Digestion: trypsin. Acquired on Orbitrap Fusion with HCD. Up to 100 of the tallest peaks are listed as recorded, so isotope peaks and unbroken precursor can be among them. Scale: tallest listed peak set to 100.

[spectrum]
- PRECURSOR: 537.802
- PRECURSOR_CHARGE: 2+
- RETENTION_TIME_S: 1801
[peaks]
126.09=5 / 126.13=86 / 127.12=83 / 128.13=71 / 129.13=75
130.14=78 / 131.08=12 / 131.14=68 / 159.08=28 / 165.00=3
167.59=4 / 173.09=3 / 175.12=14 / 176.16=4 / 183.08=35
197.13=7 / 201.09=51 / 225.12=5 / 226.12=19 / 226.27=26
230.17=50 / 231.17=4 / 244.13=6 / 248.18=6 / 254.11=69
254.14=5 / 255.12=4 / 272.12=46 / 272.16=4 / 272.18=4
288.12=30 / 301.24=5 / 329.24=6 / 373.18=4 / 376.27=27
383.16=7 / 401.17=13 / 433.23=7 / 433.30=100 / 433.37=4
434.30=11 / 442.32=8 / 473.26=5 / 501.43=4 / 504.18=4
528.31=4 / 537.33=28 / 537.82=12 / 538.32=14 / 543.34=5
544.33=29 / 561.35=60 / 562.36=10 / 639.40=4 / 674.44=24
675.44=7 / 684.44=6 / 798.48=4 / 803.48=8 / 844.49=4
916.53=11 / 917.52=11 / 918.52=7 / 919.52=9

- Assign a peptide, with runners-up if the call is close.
  (+42.01)-ASAELQGK(+229.16) (99%)

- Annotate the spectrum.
  y2 433.30
reporter 126.13
reporter 127.12
reporter 130.14
reporter 129.13
reporter 128.13
b3-H2O 254.11
reporter 131.14
y3 561.35
b2 201.09
whole tag 230.17
b3 272.12
b2-H2O 183.08
internal SAE 288.12
y3-NH3 544.33
internal SA 159.08
y1 376.27
y4 674.44
b4 401.17
internal SA-CO 131.08
y2 isotope 434.30
y3 isotope 562.36
y5 803.48
b4-H2O 383.16
y4 isotope 675.44
a3 244.13
y3-H2O 543.34
b3-H2O isotope 255.12
a2 173.09

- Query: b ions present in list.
  b2, b3 and b4.

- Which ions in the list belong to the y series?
  y1, y2, y3, y4 and y5.

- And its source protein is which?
  Protein phosphatase 1 regulatory subunit 21 (PPP1R21, Q6ZMI0), residues 2 to 9.